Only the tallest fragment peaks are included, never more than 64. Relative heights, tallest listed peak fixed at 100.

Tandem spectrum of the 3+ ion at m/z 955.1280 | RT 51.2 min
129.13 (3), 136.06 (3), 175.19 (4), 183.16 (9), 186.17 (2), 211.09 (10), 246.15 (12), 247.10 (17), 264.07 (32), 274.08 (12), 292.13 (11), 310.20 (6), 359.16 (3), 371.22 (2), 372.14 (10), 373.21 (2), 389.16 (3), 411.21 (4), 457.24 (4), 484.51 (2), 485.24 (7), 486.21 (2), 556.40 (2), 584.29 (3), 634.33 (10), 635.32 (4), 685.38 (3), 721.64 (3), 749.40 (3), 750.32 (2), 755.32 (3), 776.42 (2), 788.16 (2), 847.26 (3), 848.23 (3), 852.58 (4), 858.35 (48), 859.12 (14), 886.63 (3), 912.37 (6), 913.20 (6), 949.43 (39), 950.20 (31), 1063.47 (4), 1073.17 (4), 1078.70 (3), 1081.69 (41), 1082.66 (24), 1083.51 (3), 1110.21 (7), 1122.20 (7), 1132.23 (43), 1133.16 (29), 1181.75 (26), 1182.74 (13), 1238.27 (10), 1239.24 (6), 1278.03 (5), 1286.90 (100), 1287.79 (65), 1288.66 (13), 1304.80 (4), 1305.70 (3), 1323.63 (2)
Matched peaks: y1 175.19 | y3 359.16 | y5 634.33 | y6 749.40 | y9 1063.47 | y11 1323.63 | y18 2+ 1081.69 | y19 2+ 1132.23 | y20 2+ 1181.75 | y20 3+ 788.16 | y21 2+ 1238.27 | y22 2+ 1286.90 | y22 3+ 858.35 | b2 292.13 | b3 389.16 | b2-H2O 274.08 | b3-NH3 372.14 | b4-NH3 485.24 | b5-NH3 584.29 | b6-NH3 685.38 | a2 264.07 | prec-H2O 3+ 949.43 | imm. Y 136.06 | b3-NH3 isotope 373.21 | b4-NH3 isotope 486.21 | y5 isotope 635.32 | y6 isotope 750.32
Top hit: QYPLVTPNEERNVMEEGKDFQPSR, probability 99%
Molecular formula: C123H191N35O42S
Intensity explained: 56%
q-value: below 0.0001
From protein: Coatomer subunit beta' (COPB2, P35606)
Measured neutral mass: 2862.362 Da

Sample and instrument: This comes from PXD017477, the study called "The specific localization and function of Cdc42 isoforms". The sample under study is from Homo sapiens. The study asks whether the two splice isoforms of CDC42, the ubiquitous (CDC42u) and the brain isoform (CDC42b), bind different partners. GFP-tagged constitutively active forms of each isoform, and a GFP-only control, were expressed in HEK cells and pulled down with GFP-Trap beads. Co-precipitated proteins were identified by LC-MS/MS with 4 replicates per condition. Conditions of this sample: strain: HEK; material: cell lysate; extract: GFP-Trap immunoprecipitation, on-bead trypsin/LysC digest; time: 2 days after transfection. The digesting enzyme was trypsin. Note that the data were acquired on Orbitrap Fusion with HCD fragmentation. MS2 resolution: low (0.5 m/z tolerance).